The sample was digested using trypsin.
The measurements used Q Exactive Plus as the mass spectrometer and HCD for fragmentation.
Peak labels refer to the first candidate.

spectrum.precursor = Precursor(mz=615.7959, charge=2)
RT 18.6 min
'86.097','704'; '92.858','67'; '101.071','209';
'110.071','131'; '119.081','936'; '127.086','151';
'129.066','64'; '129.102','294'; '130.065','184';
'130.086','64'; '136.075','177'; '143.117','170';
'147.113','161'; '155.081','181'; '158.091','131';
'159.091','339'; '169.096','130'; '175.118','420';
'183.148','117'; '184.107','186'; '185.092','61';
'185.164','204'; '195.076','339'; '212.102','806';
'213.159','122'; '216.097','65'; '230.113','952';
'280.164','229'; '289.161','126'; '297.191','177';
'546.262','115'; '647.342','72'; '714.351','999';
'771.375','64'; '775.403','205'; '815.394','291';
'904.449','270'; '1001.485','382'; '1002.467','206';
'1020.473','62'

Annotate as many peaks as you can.
| m/z | ion |
|---|---|
| 714.351 | y7 |
| 230.113 | b2 |
| 212.102 | b2-H2O |
| 175.118 | y1 |
| 1001.485 | y9 |
| 159.091 | Imm-W |
| 815.394 | y8 |
| 101.071 | Imm-Q |
| 158.091 | y1-NH3 |
| 169.096 | internal PA |
| 289.161 | y2 |
| 546.262 | y5 |
| 129.066 | internal AG |

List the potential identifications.
TQWTPAAGENR - 99%

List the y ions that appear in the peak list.
y1, y2, y5, y7, y8 and y9.

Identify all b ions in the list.
b2.